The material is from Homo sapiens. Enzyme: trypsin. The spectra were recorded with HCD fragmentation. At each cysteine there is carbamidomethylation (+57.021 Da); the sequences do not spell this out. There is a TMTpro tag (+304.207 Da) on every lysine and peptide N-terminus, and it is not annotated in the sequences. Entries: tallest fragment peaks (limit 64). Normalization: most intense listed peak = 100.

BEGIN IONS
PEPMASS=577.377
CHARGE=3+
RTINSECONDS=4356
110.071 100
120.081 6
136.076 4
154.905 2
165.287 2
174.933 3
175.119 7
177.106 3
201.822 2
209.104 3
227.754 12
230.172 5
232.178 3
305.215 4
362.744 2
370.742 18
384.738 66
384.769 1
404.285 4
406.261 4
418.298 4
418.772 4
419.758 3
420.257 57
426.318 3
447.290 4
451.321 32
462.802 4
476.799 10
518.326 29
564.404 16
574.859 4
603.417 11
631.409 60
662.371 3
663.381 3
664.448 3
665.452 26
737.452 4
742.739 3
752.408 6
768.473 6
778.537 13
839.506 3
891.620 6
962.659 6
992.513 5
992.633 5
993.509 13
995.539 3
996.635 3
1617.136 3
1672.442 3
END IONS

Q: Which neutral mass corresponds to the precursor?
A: Multiplying (m/z − 1.00728) by 3 gives a neutral mass of 1729.109 Da.

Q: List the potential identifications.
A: VNIHAIITLK
Assignment confidence: near certain, 99%

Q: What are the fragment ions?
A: 110.071 [immonium H]; 209.104 [HA internal]; 305.215 [intact tag]; 384.738 [b4++]; 404.285 [b1+]; 420.257 [b5++]; 451.321 [y1+]; 476.799 [b6++]; 518.326 [b2+]; 564.404 [y2+]; 574.859 [b8-H2O++]; 603.417 [a3+]; 631.409 [b3+]; 665.452 [y3+]; 768.473 [b4+]; 778.537 [y4+]; 839.506 [b5+]; 891.620 [y5+]; 962.659 [y6+]

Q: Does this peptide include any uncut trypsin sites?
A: No missed cleavages.